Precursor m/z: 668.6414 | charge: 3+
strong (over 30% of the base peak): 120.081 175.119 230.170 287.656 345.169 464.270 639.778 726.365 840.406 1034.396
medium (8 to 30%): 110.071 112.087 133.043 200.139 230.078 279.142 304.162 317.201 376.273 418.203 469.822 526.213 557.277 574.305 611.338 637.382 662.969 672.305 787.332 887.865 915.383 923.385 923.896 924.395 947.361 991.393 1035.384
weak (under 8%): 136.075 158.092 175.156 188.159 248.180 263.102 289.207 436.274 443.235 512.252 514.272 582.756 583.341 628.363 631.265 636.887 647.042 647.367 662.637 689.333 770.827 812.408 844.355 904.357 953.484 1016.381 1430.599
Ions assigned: 726.37 [b4]; 287.66 [y4++]; 840.41 [b5]; 175.12 [y1]; 230.17 [whole tag]; 639.78 [y10++]; 345.17 [y5++]; 120.08 [immonium F]; 1034.40 [y8-NH3]; 464.27 [b2]; 611.34 [b3]; 317.20 [b1]; 112.09 [immonium R-NH3]; 557.28 [y4-NH3]; 662.97 [precursor-NH3+++]; 947.36 [y7-NH3]; 574.31 [y4]; 526.21 [y8++]; 787.33 [y6-NH3]; 133.04 [immonium C(cam)]; 672.31 [y5-NH3]; 279.14 [y4-NH3++]; 304.16 [y2]; 230.08 [int(DN)]; 436.27 [a2]; 812.41 [a5]; 844.36 [y13++]; 1430.60 [b10]; 689.33 [y5]; 631.27 [y10-NH3++]; 289.21 [a1]; 662.64 [precursor-H2O+++]; 158.09 [y1-NH3]; 953.48 [b6]; 443.24 [y3-NH3]; 583.34 [a3]; 582.76 [y9++]; 770.83 [y12++]; 263.10 [int(FD)]
Hits:
1) [+229.1629]-SFFDNISC[+57.0215]DDNRER, probability 99%
Mods: a TMT 6/10/11-plex tag on the N-terminus and carbamidomethylation on C8
Theoretical neutral mass: 2002.9006 Da
Matched intensity: 79%
Bonds covered: 10 of 13
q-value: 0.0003
Protein match: LSM14A, mRNA processing body assembly factor (LSM14A, A0A8V0Y0U5)
Residues: 376-389
Measured neutral mass: 2002.902 Da
Order not shown by the fragments: S7-D9, N11-R12

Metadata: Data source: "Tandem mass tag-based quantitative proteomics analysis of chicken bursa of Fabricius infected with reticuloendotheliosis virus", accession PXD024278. This one is from Gallus gallus. The sample was digested using trypsin. Measured on Q Exactive Plus (HCD).